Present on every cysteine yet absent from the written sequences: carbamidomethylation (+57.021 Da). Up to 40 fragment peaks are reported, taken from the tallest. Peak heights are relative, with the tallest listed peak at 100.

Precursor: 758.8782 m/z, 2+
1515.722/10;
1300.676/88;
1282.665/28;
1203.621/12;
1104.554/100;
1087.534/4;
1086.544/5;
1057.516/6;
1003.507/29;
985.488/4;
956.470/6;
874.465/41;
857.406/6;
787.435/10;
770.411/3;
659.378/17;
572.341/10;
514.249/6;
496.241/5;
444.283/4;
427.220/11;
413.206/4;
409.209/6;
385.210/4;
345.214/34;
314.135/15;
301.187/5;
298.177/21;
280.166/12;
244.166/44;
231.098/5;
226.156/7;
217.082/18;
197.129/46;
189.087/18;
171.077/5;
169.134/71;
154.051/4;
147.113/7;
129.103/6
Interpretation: SEPVTESQSGAVTPK (firm)
Modifications: none | Precursor error: +0.1 ppm | Matched intensity: 94% | Cleavages seen: 12 of 14 | Species: Sordaria macrospora
Fragment ions:
y1: 147.113
y2: 244.166
y3: 345.214
y4: 444.283
y6: 572.341
y7: 659.378
y8: 787.435
y9: 874.465
y10: 1003.507
y11: 1104.554
y12: 1203.621
y13: 1300.676
b2: 217.082
b3: 314.135
b4: 413.206
b5: 514.249
y1-H2O: 129.103
y2-H2O: 226.156
y8-NH3: 770.411
y8-H2O^2: 385.210
y10-H2O: 985.488
y11-H2O: 1086.544
y11-NH3: 1087.534
y13-H2O: 1282.665
b5-H2O: 496.241
a2: 189.087
internal-PV-CO: 169.134
internal-PV: 197.129
internal-TE: 231.098
internal-PVT-H2O: 280.166
internal-PVT: 298.177
internal-EPVT: 427.220

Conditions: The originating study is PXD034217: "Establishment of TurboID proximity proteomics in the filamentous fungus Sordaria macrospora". The sample derives from Sordaria macrospora. Recorded for this sample: material: mycelium; medium: Sordaria Westergaard's medium with 50 nM biotin and 40 mg/L arginine; time: 4 days growth; treatment: biotin boost 10 µM, 30 min; extract: biotin affinity purification (Strep-Tactin). The peptides result from digestion with trypsin. Which instrument? Q Exactive HF. Fragment peaks have been charge-reduced to 1+ wherever their charge could be determined.